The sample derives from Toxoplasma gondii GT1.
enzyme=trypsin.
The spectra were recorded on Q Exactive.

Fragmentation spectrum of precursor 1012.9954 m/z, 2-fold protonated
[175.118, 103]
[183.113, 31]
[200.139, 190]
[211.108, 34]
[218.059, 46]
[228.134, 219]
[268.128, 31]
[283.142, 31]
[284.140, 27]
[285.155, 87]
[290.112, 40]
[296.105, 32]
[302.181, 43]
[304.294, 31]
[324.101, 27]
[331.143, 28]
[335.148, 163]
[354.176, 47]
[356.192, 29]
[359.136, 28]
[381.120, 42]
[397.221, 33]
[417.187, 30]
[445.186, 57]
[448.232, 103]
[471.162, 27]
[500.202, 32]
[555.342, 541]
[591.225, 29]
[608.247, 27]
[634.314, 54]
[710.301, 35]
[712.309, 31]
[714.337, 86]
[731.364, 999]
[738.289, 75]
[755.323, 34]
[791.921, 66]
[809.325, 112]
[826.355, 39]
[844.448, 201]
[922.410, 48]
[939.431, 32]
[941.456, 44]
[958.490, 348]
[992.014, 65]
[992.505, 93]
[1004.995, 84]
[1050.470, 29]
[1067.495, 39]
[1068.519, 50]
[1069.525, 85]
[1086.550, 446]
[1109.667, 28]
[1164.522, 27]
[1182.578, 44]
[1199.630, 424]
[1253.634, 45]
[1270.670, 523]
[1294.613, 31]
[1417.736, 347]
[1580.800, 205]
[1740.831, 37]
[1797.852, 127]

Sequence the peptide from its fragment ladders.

The precursor's neutral mass is 2023.976 Da, given m/z 1012.9954 and charge 2+.

y ladder (C-terminus first), start = water + proton (19.018):
y1 175.118: +156.100 = R
y2 335.148: +160.030 = C(+57.02)
y3 448.232: +113.084 = L/I
y4 634.314: +186.082 = W
y5 731.364: +97.050 = P
y6 844.448: +113.084 = L/I
y7 958.490: +114.042 = N
y8 1086.550: +128.060 = Q
y9 1199.630: +113.080 = L/I
y10 1270.670: +71.040 = A
y11 1417.736: +147.066 = F
y12 1580.800: +163.064 = Y
y13 1740.831: +160.031 = C(+57.02)
y14 1797.852: +57.021 = G
Between the last y ion and the whole peptide (MH+): 227.13 = a mass that would fit A + R, or L/I + N, or Q + V

From the N-terminus, the b series, with one proton (1.007) as its origin:
b2 228.134: +227.127 = a mass that would fit A + R, or L/I + N, or Q + V
b3 285.155: +57.021 = G
b4 445.186: +160.031 = C(+57.02)
b5 608.247: +163.061 = Y
b6 755.323: +147.076 = F
b7 826.355: +71.032 = A
b8 939.431: +113.076 = L/I
b9 1067.495: +128.064 = Q
b11 1294.613: +227.118 = a mass that would fit L/I + N, or Q + V

These steps get as far as [227.127 Da]GC[Carbamidomethyl]YFALQNLPWLC[Carbamidomethyl]R, leaving the gaps open. Mass does not tell L from I, so L stands for either.

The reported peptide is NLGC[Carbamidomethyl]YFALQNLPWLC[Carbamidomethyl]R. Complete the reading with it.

227.127: NL, 227.127 by calculation
Calculated mass 2023.976 Da; observed 2023.976 Da.

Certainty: 0.99
Ion assignments:
- 731.364: y5
- 1270.670: y10
- 1086.550: y8
- 1199.630: y9
- 958.490: y7
- 1417.736: y11
- 228.134: b2
- 1580.800: y12
- 844.448: y6
- 200.139: a2
- 335.148: y2
- 1797.852: y14
- 809.325: b7-NH3
- 175.118: y1
- 448.232: y3
- 285.155: b3
- 714.337: y5-NH3
- 1069.525: y8-NH3
- 738.289: b6-NH3
- 445.186: b4
- 634.314: y4
- 922.410: b8-NH3
- 218.059: int GC[Carbamidomethyl]
- 1253.634: y10-NH3
- 941.456: y7-NH3
- 381.120: int GC[Carbamidomethyl]Y
- 826.355: b7
- 1067.495: b9
- 1740.831: y13
- 755.323: b6
- 211.108: b2-NH3
- 397.221: int LPW
- 296.105: int C[Carbamidomethyl]Y-CO
- 939.431: b8
- 1294.613: b11
- 268.128: b3-NH3
- 417.187: a4
- 1050.470: b9-NH3
- 356.192: int LQN
- 591.225: b5-NH3
- 331.143: int LGC[Carbamidomethyl]
- 1164.522: b10-NH3
- 284.140: int PW
- 608.247: b5
- 324.101: int C[Carbamidomethyl]Y